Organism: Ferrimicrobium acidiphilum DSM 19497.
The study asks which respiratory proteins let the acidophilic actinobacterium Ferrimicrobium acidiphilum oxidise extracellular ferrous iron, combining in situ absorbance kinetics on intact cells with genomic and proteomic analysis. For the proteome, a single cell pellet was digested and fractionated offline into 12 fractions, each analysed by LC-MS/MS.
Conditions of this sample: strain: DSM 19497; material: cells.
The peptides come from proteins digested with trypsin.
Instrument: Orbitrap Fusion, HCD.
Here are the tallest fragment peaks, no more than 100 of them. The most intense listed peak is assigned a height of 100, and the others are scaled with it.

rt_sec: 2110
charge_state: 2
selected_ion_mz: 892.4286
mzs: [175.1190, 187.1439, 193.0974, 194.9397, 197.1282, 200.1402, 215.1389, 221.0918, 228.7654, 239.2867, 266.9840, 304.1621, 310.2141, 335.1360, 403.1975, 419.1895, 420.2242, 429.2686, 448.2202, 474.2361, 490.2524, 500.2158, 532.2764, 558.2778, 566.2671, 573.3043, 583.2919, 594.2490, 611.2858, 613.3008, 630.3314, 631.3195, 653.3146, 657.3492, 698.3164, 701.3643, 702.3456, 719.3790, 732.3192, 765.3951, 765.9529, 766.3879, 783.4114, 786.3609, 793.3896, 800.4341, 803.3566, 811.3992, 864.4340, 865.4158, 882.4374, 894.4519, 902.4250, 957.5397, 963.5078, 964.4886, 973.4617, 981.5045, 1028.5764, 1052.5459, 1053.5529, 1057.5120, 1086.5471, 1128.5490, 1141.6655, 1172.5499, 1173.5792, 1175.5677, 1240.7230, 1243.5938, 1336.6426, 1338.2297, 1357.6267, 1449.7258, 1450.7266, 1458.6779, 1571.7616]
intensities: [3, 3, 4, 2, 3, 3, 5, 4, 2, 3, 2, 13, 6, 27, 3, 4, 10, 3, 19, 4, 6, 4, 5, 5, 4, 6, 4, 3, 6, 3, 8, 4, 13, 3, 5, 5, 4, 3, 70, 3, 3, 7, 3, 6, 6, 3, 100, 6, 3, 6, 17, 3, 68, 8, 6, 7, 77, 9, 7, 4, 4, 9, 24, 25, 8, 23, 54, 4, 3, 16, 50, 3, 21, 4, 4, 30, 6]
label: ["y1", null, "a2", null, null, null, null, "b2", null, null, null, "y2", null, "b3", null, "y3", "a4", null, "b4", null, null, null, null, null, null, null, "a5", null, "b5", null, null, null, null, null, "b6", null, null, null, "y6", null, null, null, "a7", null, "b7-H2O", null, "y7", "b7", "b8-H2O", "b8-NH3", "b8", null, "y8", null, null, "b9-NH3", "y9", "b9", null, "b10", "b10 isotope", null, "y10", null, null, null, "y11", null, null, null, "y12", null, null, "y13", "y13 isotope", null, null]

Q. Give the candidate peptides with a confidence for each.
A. GYNIYSLAVAPTDDER
ID confidence: very high
Likely interfering peptide: SQQEAVIAGAALLAQEGK (2+, m/z 892.48): y5 = 532.28, y10 = 957.54, y11 = 1028.58, y12 = 1141.67, y13 = 1240.72